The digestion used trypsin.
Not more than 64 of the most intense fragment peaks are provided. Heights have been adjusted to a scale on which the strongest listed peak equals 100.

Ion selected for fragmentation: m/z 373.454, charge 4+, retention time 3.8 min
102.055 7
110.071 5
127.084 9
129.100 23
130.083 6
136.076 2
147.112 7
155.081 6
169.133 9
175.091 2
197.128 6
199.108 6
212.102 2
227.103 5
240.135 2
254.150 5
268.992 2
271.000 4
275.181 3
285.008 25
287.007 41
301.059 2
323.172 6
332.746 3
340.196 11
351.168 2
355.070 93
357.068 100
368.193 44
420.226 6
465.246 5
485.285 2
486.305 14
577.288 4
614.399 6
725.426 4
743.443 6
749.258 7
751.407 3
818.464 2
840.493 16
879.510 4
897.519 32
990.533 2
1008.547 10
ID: PVGNPEGPEKPNKK 99%
Modifications: none; Elemental formula: C65H107N19O21; Bonds covered: 10 of 13; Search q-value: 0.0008; Precursor neutral mass: 1489.787 Da; Order not fixed by the main ion series: P1-V2, P11-K13
Assignments:
b(4)	368.193
y(8)	897.519
y(7)	840.493
y(4)	486.305
a(4)	340.196
y(9)-H2O	1008.547
a(2)	169.133
y(1)	147.112
immonium E	102.055
y(5)	614.399
b(2)	197.128
y(6)	743.443
b(5)	465.246
b(3)	254.150
y(8)-H2O	879.510
y(6)-H2O	725.426
b(4)-NH3	351.168